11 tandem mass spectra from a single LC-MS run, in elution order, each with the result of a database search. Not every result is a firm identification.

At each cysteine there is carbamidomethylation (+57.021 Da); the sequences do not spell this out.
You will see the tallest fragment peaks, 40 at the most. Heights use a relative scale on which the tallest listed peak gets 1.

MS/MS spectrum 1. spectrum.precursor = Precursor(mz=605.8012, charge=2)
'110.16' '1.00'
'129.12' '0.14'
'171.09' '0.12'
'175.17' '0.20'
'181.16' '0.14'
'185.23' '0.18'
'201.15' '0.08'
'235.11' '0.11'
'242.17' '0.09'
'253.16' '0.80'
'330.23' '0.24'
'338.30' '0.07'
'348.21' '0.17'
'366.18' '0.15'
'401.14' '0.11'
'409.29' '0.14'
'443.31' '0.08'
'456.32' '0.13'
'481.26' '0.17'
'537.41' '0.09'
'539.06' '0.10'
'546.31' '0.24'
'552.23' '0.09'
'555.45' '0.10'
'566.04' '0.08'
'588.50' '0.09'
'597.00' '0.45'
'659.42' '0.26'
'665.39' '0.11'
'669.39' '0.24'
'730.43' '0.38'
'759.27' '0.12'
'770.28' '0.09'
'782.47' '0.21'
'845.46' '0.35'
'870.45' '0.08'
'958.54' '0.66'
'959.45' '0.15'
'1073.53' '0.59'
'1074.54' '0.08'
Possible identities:
* HDLDALHAYR 0.99
Formula: C53H79N17O16
Precursor error: -1.0 ppm
Peaks accounted for: 175.17 y1 +R, 409.29 y3 +AY, 546.31 y4 +H, 659.42 y5 +L, 330.23 y5++, 730.43 y6 +A, 845.46 y7 +D, 958.54 y8 +L, 1073.53 y9 +D, 537.41 y9++, 253.16 b2 +HD, 366.18 b3 +L, 481.26 b4 +D, 552.23 b5 +A, 665.39 b6 +L, 235.11 b2-H2O, 348.21 b3-H2O, 597.00 parent-H2O++, 959.45 y8 isotope, 1074.54 y9 isotope

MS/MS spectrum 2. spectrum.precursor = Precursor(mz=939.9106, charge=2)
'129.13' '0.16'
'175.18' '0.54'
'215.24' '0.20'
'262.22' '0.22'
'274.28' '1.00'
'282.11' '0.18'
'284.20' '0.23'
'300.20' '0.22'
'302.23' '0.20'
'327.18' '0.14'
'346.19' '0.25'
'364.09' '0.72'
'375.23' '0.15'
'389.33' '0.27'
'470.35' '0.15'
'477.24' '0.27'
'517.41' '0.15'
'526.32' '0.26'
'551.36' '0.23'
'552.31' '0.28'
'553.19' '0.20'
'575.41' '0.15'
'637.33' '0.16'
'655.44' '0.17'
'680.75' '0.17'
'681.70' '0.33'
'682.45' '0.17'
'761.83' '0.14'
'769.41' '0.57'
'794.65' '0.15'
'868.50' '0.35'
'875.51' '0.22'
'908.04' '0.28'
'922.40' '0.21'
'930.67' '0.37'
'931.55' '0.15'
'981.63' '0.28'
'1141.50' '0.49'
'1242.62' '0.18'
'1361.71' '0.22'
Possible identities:
* DTM[Oxidation]LCTCLVNEHDVR 0.99
Formula: C74H123N23O28S3
Precursor error: -0.2 ppm
Peaks accounted for: 175.18 y1 +R, 274.28 y2 +V, 389.33 y3 +D, 526.32 y4 +H, 655.44 y5 +E, 769.41 y6 +N, 868.50 y7 +V, 981.63 y8 +L, 1141.50 y9 +C, 1242.62 y10 +T, 364.09 b3 +DTM[Oxidation], 477.24 b4 +L, 637.33 b5 +C, 346.19 b3-H2O, 930.67 parent-H2O++

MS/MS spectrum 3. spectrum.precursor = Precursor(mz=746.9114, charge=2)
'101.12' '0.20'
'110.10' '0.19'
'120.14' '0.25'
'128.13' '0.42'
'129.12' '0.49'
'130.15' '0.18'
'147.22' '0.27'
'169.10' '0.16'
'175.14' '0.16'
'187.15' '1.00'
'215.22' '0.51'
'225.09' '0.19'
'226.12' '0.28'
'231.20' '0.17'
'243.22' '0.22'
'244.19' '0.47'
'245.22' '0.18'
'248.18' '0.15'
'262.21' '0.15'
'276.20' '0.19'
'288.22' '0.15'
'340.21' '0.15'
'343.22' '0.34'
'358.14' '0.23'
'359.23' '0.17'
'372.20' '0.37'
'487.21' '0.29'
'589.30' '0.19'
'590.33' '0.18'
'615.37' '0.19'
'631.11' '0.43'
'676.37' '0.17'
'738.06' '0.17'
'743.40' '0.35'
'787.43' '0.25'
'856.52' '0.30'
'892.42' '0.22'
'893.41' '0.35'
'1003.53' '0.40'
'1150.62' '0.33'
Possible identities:
* TLQFFINQEKPK 0.99
Formula: C70H109N17O19
Precursor error: -0.2 ppm
Peaks accounted for: 147.22 y1 +K, 244.19 y2 +P, 372.20 y3 +K, 743.40 y6 +NQE, 856.52 y7 +I, 1003.53 y8 +F, 1150.62 y9 +F, 215.22 b2 +TL, 343.22 b3 +Q, 129.12 y1-H2O, 226.12 y2-H2O, 187.15 a2, 738.06 parent-H2O++, 120.14 immonium F

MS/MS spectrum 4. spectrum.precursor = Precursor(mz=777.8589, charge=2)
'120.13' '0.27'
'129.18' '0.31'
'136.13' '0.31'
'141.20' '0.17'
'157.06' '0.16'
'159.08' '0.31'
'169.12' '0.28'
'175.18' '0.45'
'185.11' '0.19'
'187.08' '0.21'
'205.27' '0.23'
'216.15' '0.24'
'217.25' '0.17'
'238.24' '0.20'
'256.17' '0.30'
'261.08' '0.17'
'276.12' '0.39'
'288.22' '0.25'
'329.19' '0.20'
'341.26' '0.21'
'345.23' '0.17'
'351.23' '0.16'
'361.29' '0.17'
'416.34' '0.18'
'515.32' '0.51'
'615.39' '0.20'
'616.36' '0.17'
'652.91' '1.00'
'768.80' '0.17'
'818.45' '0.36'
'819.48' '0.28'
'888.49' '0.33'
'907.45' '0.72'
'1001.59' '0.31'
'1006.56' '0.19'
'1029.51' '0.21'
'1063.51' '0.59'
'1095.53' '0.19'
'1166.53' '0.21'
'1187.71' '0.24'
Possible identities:
* ADTGFGVMTEEELR 0.99
Formula: C65H103N17O25S
Precursor error: +0.0 ppm
Peaks accounted for: 175.18 y1 +R, 907.45 y7, 1006.56 y8 +V, 1063.51 y9 +G, 187.08 b2 +AD, 345.23 b4 +TG, 157.06 y1-H2O, 169.12 b2-H2O, 159.08 a2, 288.22 y2 or b3, 768.80 parent-H2O++, 120.13 immonium F

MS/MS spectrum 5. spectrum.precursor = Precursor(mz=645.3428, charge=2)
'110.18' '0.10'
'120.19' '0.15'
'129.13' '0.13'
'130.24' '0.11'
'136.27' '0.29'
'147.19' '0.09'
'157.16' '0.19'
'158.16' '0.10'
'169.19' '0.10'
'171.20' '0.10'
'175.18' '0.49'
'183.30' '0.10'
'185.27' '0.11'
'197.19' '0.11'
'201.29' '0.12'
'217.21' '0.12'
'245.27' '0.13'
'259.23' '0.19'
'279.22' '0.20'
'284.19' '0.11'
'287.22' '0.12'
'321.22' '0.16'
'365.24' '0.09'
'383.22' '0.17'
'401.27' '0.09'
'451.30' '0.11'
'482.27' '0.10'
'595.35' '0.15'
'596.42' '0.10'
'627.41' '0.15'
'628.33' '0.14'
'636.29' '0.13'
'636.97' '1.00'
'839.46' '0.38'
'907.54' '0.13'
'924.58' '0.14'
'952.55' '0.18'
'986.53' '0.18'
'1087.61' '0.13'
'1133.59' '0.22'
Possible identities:
* RFFPFGSLYR 0.99
Formula: C64H88N16O13
Precursor error: -0.5 ppm
Peaks accounted for: 175.18 y1 +R, 595.35 y5, 839.46 y7 +PF, 986.53 y8 +F, 1133.59 y9 +F, 952.55 b8, 157.16 y1-H2O, 321.22 y2-NH3, 287.22 b2-NH3, 129.13 a1, 1087.61 a9, 451.30 y3 or b3, 636.29 parent-H2O++, 120.19 immonium F

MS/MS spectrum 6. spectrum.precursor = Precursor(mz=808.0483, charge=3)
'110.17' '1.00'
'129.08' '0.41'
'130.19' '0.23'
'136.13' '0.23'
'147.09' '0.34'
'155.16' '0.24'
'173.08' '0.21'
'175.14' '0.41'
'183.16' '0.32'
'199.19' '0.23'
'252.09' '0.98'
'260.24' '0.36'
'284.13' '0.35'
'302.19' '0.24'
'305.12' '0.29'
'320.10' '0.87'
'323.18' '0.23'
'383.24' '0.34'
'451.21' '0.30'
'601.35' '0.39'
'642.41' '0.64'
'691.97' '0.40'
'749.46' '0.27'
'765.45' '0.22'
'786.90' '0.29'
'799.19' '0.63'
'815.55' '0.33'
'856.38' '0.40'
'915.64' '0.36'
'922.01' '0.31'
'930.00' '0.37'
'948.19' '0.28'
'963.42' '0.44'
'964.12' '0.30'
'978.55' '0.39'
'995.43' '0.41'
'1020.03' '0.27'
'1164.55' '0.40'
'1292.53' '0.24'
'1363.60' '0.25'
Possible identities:
* DGM[Oxidation]LMM[Oxidation]VDDDRIDLQPGEVIK 0.60
* DGM[Oxidation]LM[Oxidation]MVDDDRIDLQPGEVIK 0.40
Positional isomers that this scan does not fully resolve.
Peaks accounted for (top candidate): 147.09 y1 +K, 260.24 y2 +I, 642.41 y6, 691.97 y12++, 749.46 y13++ +D, 856.38 y15++ +VD, 930.00 y16++ +M[Oxidation], 995.43 y17++ +M, 173.08 b2 +DG, 320.10 b3 +M[Oxidation], 129.08 y1-H2O, 155.16 b2-H2O, 302.19 b3-H2O

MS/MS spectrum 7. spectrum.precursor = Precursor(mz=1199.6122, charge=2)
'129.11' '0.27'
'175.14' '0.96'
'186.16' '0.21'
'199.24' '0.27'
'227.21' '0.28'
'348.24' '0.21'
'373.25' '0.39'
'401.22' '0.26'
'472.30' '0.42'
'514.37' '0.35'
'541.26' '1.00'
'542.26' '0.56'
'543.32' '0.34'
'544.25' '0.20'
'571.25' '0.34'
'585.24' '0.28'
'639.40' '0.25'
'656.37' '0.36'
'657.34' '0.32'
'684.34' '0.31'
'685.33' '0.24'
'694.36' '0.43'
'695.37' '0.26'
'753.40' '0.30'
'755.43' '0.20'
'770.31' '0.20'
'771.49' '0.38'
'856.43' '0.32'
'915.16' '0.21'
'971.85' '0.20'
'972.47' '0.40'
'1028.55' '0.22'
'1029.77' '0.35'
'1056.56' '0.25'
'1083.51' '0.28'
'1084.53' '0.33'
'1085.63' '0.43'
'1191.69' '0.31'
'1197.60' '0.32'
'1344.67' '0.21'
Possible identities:
* LLDDGKEHFFINLSLDTAGHR 0.99
Formula: C107H164N30O33
Precursor error: +0.9 ppm
Peaks accounted for: 175.14 y1 +R, 541.26 y5, 656.37 y6 +D, 856.43 y8 +SL, 1083.51 y10 +NL, 971.85 y17++, 227.21 b2 +LL, 514.37 b5 +DDG, 771.49 b7 +KE, 639.40 y6-NH3, 753.40 b7-H2O, 199.24 a2

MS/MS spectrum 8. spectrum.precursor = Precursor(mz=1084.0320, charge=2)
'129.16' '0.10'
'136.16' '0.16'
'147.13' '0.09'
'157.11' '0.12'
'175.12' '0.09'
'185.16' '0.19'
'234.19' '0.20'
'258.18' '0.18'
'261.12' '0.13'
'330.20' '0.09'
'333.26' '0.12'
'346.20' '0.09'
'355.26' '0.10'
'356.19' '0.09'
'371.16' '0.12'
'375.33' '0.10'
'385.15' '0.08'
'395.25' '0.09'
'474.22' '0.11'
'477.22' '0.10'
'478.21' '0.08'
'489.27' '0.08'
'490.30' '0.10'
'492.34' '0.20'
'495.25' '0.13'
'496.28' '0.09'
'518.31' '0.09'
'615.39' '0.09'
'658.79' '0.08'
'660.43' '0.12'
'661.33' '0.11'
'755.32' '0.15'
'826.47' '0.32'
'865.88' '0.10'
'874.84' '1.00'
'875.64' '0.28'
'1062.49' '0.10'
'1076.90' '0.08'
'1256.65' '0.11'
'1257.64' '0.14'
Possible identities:
* ALADCEPM[Oxidation]LASFYHATLLK 0.90
Formula: C97H151N23O29S2
Precursor error: +0.2 ppm
Peaks accounted for: 147.13 y1 +K, 474.22 y4 +TLL, 185.16 b2 +AL, 371.16 b4 +AD, 660.43 b6 +CE, 129.16 y1-H2O, 355.26 y3-H2O, 1062.49 y9-NH3, 157.11 a2, 136.16 immonium Y

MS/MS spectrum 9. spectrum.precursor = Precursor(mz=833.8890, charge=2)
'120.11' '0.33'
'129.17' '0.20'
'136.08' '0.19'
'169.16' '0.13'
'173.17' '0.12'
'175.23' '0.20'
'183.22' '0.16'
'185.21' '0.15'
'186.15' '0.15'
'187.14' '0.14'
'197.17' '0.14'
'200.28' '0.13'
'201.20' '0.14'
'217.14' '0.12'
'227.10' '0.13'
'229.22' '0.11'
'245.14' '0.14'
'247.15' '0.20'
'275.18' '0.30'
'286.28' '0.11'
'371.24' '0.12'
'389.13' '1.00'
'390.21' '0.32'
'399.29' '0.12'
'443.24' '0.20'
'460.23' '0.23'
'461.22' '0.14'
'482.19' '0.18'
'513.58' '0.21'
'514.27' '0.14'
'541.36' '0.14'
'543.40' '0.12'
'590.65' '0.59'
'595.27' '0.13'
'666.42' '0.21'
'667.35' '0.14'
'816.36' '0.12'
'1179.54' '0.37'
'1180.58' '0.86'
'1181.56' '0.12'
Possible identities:
* [Gln->pyro-Glu]-QYNVPGPFDAIFCR 0.99
Formula: C77H107N19O21S
Precursor error: +1.5 ppm
Peaks accounted for: 175.23 y1 +R, 482.19 y3 +FC, 595.27 y4 +I, 666.42 y5 +A, 513.58 y8++ +PFD, 1179.54 y10 +PG, 590.65 y10++, 275.18 b2 +[Gln->pyro-Glu]-QY, 389.13 b3 +N, 371.24 b3-H2O, 247.15 a2, 460.23 a4, 120.11 immonium F, 136.08 immonium Y, 390.21 b3 isotope

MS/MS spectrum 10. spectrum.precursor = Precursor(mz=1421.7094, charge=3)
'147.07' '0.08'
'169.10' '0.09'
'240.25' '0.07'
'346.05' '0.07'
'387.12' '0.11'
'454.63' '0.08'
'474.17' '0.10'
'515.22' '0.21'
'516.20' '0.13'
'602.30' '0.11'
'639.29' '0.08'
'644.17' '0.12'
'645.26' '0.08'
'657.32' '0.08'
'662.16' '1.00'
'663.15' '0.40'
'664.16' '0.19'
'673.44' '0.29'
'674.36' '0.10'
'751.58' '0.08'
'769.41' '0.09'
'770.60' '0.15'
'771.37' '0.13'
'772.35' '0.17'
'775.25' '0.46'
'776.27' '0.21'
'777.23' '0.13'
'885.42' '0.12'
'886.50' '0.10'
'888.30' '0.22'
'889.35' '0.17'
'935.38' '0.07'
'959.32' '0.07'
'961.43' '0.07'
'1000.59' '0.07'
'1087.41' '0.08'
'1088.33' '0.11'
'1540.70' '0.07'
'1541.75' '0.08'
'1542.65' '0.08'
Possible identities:
* CGDAQMLLAEEQTQLAHLNNTAVTIPAATLSDLVAQQAQK 0.90
Formula: C180H300N52O63S2
Precursor error: -5.8 ppm
Peaks accounted for: 147.07 y1 +K, 346.05 y3 +AQ, 474.17 y4 +Q, 602.30 y5 +Q, 673.44 y6 +A, 772.35 y7 +V, 885.42 y8 +L, 1000.59 y9 +D, 1087.41 y10 +S, 1540.70 y15, 387.12 y7++ or b4-NH3, 674.36 y6 isotope, 1541.75 y15 isotope

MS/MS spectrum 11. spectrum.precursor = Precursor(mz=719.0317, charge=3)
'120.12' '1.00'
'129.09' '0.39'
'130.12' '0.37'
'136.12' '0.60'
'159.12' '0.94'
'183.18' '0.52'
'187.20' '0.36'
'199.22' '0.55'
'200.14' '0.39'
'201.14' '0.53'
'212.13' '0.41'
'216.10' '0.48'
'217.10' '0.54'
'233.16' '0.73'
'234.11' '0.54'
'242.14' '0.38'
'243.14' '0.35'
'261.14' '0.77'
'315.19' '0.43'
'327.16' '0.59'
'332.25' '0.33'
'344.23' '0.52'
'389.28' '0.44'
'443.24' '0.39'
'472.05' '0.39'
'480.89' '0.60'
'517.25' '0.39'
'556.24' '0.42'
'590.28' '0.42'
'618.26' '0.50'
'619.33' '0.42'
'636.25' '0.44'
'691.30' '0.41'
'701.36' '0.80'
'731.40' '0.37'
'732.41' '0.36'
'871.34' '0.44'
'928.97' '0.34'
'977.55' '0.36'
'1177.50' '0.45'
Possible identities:
* QATTYALQTLWQQFLQNT 0.90
Formula: C98H147N25O30
Precursor error: -0.6 ppm
Peaks accounted for: 1177.50 y9, 636.25 b6, 480.89 b9-H2O++, 136.12 immonium Y, 159.12 immonium W

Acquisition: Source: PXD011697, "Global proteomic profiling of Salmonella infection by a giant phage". Sample source (organism): Salmonella phage SPN3US. The sample: material: cells; medium: M9CA medium with glucose. Proteolysis was carried out with trypsin. Instrument = Orbitrap Fusion Lumos. Low-resolution MS/MS; allow 0.5 m/z on fragment masses.